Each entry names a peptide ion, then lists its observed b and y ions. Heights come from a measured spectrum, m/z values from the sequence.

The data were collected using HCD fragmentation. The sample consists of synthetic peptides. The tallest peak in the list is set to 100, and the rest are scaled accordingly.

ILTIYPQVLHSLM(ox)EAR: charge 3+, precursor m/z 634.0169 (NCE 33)
648.840 100.0 = y11++;
730.372 52.0 = y12++;
227.175 32.5 = b2;
859.409 32.4 = y7;
1296.673 31.7 = y11;
972.493 28.4 = y8;
722.350 21.5 = y6;
246.156 16.4 = y2;
175.119 16.3 = y1;
328.223 14.5 = b3;
837.438 12.9 = y14++;
1071.562 12.2 = y9;
536.284 8.6 = y9++;
1199.620 6.7 = y10;
600.314 6.1 = y10++;
786.914 5.6 = y13++;
375.199 4.7 = y3;
522.234 4.1 = y4;
1459.736 3.6 = y12;
430.208 3.4 = y7++;
635.318 3.3 = y5

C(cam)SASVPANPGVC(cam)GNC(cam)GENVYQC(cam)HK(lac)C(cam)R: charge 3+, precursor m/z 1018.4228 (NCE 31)
175.119 100.0 = y1;
1368.081 42.2 = y23++;
927.377 41.5 = y14++;
1403.599 33.3 = y24++;
1360.059 29.4 = b24++;
1226.504 22.7 = y20++;
602.260 13.0 = b6;
1336.589 12.0 = y9;
1222.546 9.1 = y8;
832.355 5.0 = y5

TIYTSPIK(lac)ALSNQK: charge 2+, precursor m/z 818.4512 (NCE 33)
1070.620 100.0 = y9;
215.139 87.9 = b2;
1157.652 65.4 = y10;
147.113 51.6 = y1;
476.246 44.6 = y4;
660.367 42.3 = y6;
860.484 34.2 = y7;
1421.763 25.3 = y12;
973.568 25.1 = y8;
589.330 17.1 = y5;
378.202 15.9 = b3

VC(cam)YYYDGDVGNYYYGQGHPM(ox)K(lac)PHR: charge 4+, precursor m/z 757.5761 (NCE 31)
616.801 100.0 = y10++;
853.435 86.7 = y6;
698.333 71.0 = y11++;
779.865 68.4 = y12++;
409.231 52.4 = y3;
495.751 33.3 = y7++;
861.396 32.5 = y13++;
175.119 30.4 = y1;
946.928 29.4 = y15++;
1047.515 25.3 = y8;
918.418 22.1 = y14++;
588.291 20.9 = y9++;
1232.595 20.6 = y10;
312.178 10.9 = y2;
137.082 8.0 = y3+++;
609.347 7.1 = y4;
990.494 3.6 = y7;
524.261 3.5 = y8++;
1082.487 3.4 = y18++;
756.382 2.8 = y5;
1558.722 1.8 = y12

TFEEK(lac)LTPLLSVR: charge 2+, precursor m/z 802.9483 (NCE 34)
898.572 100.0 = y8;
785.488 95.4 = y7;
684.440 95.0 = y6;
175.119 61.4 = y1;
1098.688 43.0 = y9;
1227.731 42.0 = y10;
249.123 37.0 = b2;
1356.773 30.0 = y11;
378.166 19.3 = b3;
361.219 16.3 = y3;
474.303 10.2 = y4;
707.325 8.2 = b5;
507.209 6.0 = b4;
274.187 5.6 = y2

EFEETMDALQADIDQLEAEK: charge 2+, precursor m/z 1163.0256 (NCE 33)
277.118 100.0 = b2;
476.235 89.2 = y4;
406.161 88.3 = b3;
832.405 88.1 = y7;
589.319 86.3 = y5;
347.193 85.7 = y3;
147.113 80.3 = y1;
945.489 65.1 = y8;
1060.516 63.4 = y9;
717.378 59.3 = y6;
1259.611 38.5 = y11;
1372.695 32.8 = y12

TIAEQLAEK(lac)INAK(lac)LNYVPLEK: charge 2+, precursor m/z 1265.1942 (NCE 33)
486.292 100.0 = y4;
585.361 12.0 = y5;
276.155 11.5 = y2;
1360.747 10.6 = y11;
862.467 8.7 = y7;
215.139 7.3 = b2;
975.551 6.9 = y8;
1473.831 6.6 = y12;
1175.667 6.0 = y9;
543.277 5.8 = b5;
286.176 5.3 = b3;
656.361 5.0 = b6;
748.424 4.9 = y6;
415.219 4.4 = b4;
389.239 4.4 = y3;
1246.704 4.0 = y10;
1056.557 4.0 = b9;
727.398 3.3 = b7;
1354.721 2.9 = b12;
856.441 2.8 = b8;
1874.027 2.7 = y15;
1802.990 2.6 = y14;
147.113 1.9 = y1;
1987.111 1.3 = y16;
1169.641 1.1 = b10;
585.324 0.9 = b10++

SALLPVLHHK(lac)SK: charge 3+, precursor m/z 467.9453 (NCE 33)
509.296 100.0 = y8++;
821.463 38.8 = y6;
159.076 35.5 = b2;
708.379 34.7 = y5;
571.320 33.6 = y4;
1017.584 31.1 = y8;
272.160 29.1 = b3;
147.113 22.1 = y1;
234.145 18.3 = y2;
434.261 17.7 = y3;
565.838 17.4 = y9++;
411.235 16.5 = y6++;
920.531 14.0 = y7;
460.769 10.1 = y7++;
354.693 10.1 = y5++;
622.380 2.1 = y10++

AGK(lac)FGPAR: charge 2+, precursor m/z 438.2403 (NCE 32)
547.299 100.0 = y5;
400.230 73.1 = y4;
329.182 56.3 = b3;
175.119 17.4 = y1;
343.209 11.2 = y3;
804.436 10.5 = y7;
374.211 10.4 = y6++;
747.415 9.0 = y6;
129.066 8.9 = b2;
246.156 3.8 = y2;
402.722 3.2 = y7++;
533.272 1.8 = b5;
476.250 0.9 = b4

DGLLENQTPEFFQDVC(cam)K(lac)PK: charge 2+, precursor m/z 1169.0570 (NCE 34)
286.140 100.0 = b3;
244.166 47.4 = y2;
444.282 26.2 = y3;
399.224 17.5 = b4;
528.266 15.3 = b5;
770.368 12.5 = b7;
871.416 8.2 = b8;
642.309 7.6 = b6;
147.113 6.8 = y1;
173.056 4.8 = b2

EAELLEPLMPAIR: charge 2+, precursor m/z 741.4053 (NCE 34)
797.470 100.0 = y7;
926.513 41.6 = y8;
1039.597 28.4 = y9;
330.130 24.1 = b3;
456.293 14.6 = y4;
201.087 11.2 = b2;
175.119 10.3 = y1;
443.214 8.4 = b4;
1152.681 7.3 = y10;
587.333 4.8 = y5;
556.298 3.1 = b5;
700.417 2.4 = y6;
1281.724 2.0 = y11;
288.203 1.5 = y2;
399.239 1.4 = y7++;
685.340 1.0 = b6;
1026.518 0.5 = b9;
359.240 0.5 = y3

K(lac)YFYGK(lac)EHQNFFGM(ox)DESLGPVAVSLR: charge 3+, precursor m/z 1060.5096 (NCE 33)
798.483 100.0 = y8;
175.119 53.1 = y1;
364.187 52.2 = b2;
511.255 50.6 = b3;
741.462 47.8 = y7;
998.599 34.8 = y10;
911.567 30.7 = y9;
375.235 26.0 = y3;
1127.642 20.5 = y11;
545.341 16.1 = y5;
1439.659 10.1 = b10;
1197.557 10.1 = b8;
1242.669 9.6 = y12;
1446.726 8.8 = y14;
644.409 7.1 = y6;
474.303 6.8 = y4;
288.203 6.2 = y2;
371.235 6.2 = y7++

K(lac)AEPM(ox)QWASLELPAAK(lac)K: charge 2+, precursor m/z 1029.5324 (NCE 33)
586.356 100.0 = y5;
401.203 48.8 = b3;
1028.599 34.5 = y9;
347.229 32.2 = y2;
1099.636 31.9 = y10;
272.160 30.3 = b2;
699.440 27.2 = y6;
1285.715 24.1 = y11;
418.266 16.4 = y3;
828.483 16.0 = y7;
829.435 13.0 = y14++;
147.113 12.2 = y1;
941.567 10.6 = y8;
959.429 9.8 = b7;
489.303 8.3 = y4;
1657.862 7.8 = y14;
1413.774 7.1 = y12;
773.350 4.9 = b6;
645.291 4.1 = b5